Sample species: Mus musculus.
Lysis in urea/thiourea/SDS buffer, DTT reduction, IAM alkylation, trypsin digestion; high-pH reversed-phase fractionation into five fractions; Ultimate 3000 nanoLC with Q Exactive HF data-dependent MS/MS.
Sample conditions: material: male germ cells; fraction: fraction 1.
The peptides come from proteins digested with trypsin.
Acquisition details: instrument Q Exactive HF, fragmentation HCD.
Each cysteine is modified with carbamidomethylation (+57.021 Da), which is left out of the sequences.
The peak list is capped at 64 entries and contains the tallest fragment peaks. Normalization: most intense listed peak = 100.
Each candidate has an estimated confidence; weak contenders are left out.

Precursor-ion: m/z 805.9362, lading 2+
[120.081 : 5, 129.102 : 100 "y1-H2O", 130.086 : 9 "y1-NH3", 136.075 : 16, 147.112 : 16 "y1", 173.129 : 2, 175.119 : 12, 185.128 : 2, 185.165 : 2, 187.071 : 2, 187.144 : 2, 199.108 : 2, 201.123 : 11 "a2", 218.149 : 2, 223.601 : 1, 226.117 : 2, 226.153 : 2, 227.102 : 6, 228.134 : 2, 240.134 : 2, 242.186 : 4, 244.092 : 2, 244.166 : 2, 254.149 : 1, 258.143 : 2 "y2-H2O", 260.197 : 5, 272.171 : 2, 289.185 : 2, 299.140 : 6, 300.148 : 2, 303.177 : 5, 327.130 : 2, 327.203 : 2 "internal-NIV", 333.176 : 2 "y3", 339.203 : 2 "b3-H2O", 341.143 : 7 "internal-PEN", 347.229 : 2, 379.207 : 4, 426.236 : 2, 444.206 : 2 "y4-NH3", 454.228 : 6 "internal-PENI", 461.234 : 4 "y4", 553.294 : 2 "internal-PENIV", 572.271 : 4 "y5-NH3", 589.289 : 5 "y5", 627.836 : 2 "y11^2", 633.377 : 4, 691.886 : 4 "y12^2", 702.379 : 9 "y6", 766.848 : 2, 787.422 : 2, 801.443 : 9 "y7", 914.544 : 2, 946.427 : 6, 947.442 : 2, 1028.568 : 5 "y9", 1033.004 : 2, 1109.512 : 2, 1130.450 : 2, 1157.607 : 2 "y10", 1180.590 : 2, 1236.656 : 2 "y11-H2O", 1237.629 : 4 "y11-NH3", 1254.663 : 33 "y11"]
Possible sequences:
1. DLKPENIVLQQGEK | 99%
Chemical formula: C70H119N19O24; Cleavages seen: 10 of 13; From protein: Inhibitor of nuclear factor kappa-B kinase subunit beta (Ikbkb, O88351); Protein positions: 145-158; Measured neutral mass: 1609.858 Da; Order not fixed by the main ion series: D1-L2, N6-I7, G12-E13